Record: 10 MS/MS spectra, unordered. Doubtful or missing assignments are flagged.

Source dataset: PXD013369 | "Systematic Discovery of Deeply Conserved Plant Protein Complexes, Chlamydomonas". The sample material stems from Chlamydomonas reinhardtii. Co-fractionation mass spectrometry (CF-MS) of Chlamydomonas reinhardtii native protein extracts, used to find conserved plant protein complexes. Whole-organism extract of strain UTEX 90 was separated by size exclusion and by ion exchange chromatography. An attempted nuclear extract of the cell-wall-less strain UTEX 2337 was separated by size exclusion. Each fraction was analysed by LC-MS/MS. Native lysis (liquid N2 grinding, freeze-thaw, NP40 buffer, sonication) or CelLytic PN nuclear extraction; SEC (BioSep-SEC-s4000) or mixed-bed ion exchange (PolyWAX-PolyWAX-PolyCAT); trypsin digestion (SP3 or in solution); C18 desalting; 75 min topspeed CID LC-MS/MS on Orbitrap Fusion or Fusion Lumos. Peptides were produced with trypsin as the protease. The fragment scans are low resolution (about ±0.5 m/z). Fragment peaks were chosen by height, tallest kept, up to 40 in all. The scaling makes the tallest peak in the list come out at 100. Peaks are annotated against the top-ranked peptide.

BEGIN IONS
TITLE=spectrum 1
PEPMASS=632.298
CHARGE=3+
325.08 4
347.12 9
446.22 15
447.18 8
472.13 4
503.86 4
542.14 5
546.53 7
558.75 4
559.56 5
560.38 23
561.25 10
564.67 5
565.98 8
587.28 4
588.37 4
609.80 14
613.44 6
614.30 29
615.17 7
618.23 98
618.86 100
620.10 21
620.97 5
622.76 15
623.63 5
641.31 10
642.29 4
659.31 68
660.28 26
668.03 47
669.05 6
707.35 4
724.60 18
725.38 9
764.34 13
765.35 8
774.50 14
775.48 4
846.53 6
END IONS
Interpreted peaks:
347.12	y3+ +GDR
446.22	y4+ +V
707.35	y7+ +GGF
764.34	y8+ +G
503.86	y10++ +NQ
618.23	y12++ +DN
668.03	y13++ +V
724.60	y14++ +I
846.53	y16++ +PF
560.38	b5+
659.31	b6+ +V
565.98	b10++
622.76	b12++ +GG
641.31	b6-H2O+
774.50	b15++ or b7+
561.25	b5+ isotope
660.28	b6+ isotope
Candidates: {"DSPFIVDNNQGGGFVGDR as its M+1 isotope": "99%"}

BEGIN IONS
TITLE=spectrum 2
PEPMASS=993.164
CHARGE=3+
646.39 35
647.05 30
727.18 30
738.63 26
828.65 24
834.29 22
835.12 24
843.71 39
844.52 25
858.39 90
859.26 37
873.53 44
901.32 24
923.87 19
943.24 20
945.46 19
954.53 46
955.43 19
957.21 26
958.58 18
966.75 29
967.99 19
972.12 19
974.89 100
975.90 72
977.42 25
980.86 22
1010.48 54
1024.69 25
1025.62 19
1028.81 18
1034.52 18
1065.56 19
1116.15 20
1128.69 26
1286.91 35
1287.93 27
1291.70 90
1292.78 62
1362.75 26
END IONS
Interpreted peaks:
1024.69	y9+
1291.70	y12+ +PGL
1362.75	y13+ +A
843.71	b16++
977.42	b19++ +PGL
1025.62	y9+ isotope
1292.78	y12+ isotope
Candidates: {"FLHDVVTAVQQATGFAPGLYQGDELDGK as its M+1 isotope": "60%"}

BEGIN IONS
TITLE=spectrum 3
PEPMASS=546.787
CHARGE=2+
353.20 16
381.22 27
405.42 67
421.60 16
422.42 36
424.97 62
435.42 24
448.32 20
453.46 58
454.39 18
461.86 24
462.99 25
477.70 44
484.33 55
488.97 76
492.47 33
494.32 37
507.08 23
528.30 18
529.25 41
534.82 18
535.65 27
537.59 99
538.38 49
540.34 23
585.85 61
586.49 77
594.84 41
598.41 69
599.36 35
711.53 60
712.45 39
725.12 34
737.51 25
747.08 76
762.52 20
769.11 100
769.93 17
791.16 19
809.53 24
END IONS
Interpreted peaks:
435.42	y3+ +FIR
598.41	y4+ +Y
711.53	y5+ +L
424.97	y6++ +H
453.46	y7++ +G
488.97	y8++ +A
381.22	b4+
494.32	b5+ +L
537.59	parent-H2O++
599.36	y4+ isotope
Candidates: {"DAGHLYFIR as its M+1 isotope": "99%"}

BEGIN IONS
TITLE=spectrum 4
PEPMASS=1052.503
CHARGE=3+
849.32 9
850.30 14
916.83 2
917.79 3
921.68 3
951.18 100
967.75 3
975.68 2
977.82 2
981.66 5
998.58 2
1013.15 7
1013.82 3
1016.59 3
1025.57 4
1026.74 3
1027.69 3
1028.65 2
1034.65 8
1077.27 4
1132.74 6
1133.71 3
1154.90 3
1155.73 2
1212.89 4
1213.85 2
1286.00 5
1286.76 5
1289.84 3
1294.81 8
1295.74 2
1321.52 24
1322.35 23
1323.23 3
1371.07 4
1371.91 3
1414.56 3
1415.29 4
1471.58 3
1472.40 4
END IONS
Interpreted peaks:
1025.57	y8+
1321.52	y24++
951.18	b27+++
1026.74	y8+ isotope
Candidates: {"VLNSVAM[Oxidation]DGVVVIGEGEKDEAPMLYC[Carbamidomethyl]GER as its M+2 isotope": "60%"}

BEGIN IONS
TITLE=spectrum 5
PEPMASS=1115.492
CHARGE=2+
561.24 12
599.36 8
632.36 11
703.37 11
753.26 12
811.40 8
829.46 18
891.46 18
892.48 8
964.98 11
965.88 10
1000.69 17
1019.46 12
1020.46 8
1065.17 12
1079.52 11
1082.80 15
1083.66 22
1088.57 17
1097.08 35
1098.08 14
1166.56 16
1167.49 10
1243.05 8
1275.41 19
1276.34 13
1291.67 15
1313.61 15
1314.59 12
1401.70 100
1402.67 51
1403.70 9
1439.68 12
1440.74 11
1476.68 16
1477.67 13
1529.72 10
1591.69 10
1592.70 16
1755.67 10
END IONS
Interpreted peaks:
561.24	y5+
632.36	y6+ +A
703.37	y7+ +A
891.46	y9+ +ST
1019.46	y10+ +Q
1166.56	y11+ +M[Oxidation]
1313.61	y12+ +F
1476.68	y13+ +Y
1591.69	y14+ +D
753.26	b6+
1755.67	b15+
892.48	y9+ isotope
1020.46	y10+ isotope
1167.49	y11+ isotope
1314.59	y12+ isotope
1477.67	y13+ isotope
Candidates: {"TPEFYDYFM[Oxidation]QSTAASELGR as its M+1 isotope": "95%", "TPEFYDYFM[Oxidation]Q[Deamidated]STAASELGR": "5%"}

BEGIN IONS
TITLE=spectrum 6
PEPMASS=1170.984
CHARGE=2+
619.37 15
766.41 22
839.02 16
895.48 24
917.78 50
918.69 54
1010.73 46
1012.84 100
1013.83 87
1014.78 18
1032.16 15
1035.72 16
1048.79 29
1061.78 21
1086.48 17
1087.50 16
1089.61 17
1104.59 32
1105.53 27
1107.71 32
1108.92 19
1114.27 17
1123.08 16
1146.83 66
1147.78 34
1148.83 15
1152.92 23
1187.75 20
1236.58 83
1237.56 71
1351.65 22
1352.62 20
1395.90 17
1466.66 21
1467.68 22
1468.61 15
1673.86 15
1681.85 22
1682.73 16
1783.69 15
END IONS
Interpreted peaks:
619.37	y5+
766.41	y6+ +F
895.48	y7+ +E
1236.58	y10+ +PED
1351.65	y11+ +D
1466.66	y12+ +D
1681.85	y14+ +SQ
1012.84	y17++ +QNT
1048.79	y18++ +A
1104.59	b10+
1086.48	b10-H2O+
1105.53	b10+ isotope
1237.56	y10+ isotope
1352.62	y11+ isotope
1467.68	y12+ isotope
1682.73	y14+ isotope
Candidates: {"MIAQNTSQDDPEDEFDDDVR as its M+1 isotope": "99%"}

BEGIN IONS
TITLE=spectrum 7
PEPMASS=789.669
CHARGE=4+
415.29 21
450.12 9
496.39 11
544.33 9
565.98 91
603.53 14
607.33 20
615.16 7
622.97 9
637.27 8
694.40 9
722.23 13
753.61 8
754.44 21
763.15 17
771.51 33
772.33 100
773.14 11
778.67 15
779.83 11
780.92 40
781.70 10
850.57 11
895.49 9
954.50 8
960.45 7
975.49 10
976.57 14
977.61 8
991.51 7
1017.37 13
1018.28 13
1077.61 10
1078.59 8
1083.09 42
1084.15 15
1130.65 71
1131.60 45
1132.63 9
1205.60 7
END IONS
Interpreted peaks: no assignments
Candidates: no reliable match

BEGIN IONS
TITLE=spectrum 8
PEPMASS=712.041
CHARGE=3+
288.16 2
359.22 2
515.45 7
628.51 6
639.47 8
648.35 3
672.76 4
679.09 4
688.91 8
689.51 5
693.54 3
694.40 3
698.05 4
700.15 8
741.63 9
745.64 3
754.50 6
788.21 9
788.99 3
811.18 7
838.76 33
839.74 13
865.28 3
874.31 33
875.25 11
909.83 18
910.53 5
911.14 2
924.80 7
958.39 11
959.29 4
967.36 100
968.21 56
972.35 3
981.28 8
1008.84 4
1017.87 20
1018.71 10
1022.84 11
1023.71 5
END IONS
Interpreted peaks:
788.21	y14++
838.76	y15++ +T
874.31	y16++ +A
909.83	y17++ +A
967.36	y18++ +D
1017.87	y19++ +T
288.16	a3+
359.22	a4+
958.39	y18-H2O++ or y18-NH3++
Candidates: {"VTDAATMEIVEMVLGGRVNK as its M+1 isotope": "85%"}

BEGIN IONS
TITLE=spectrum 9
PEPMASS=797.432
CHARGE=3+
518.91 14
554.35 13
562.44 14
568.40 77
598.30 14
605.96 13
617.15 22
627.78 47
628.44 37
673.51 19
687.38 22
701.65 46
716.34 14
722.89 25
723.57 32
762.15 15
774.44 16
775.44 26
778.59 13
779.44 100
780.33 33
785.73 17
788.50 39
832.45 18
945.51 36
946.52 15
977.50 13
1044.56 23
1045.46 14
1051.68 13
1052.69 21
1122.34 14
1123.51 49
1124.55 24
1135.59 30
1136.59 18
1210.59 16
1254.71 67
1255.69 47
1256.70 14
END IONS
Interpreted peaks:
832.45	y8+
945.51	y9+ +L
1044.56	y10+ +V
1254.71	y12+ +PL
627.78	y12++
977.50	y18++
518.91	b9++
1135.59	b10+ +V
568.40	b10++
617.15	b11++ +P
673.51	b12++ +L
722.89	b13++ +V
779.44	b14++ +L
1122.34	b21++
774.44	b7-H2O+
775.44	b7-NH3+
946.52	y9+ isotope
1045.46	y10+ isotope
1136.59	b10+ isotope
1255.69	y12+ isotope
Candidates: {"GHKIEQVPM[Oxidation]VPLVLDDAVEGVK as its M+1 isotope": "90%"}

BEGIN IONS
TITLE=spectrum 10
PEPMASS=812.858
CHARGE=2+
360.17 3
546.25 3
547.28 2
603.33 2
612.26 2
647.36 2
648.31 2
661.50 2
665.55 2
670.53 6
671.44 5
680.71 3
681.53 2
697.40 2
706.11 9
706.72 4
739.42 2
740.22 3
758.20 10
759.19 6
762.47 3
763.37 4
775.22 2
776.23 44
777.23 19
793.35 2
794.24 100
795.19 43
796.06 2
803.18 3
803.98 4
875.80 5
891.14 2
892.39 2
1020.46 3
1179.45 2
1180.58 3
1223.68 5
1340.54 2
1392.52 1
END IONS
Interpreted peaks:
360.17	y3+ +QGR
546.25	y4+ +W
647.36	y5+ +T
670.53	y10++
706.11	y11++ +A
1392.52	y11-H2O+
Candidates: {"VLAC[Carbamidomethyl]C[Carbamidomethyl]QEDTWQGR as its M+2 isotope": "55%", "VLAC[Carbamidomethyl]C[Carbamidomethyl]QEDTWQ[Deamidated]GR as its M+1 isotope": "20%", "VLAC[Carbamidomethyl]C[Carbamidomethyl]Q[Deamidated]EDTWQGR as its M+1 isotope": "15%"}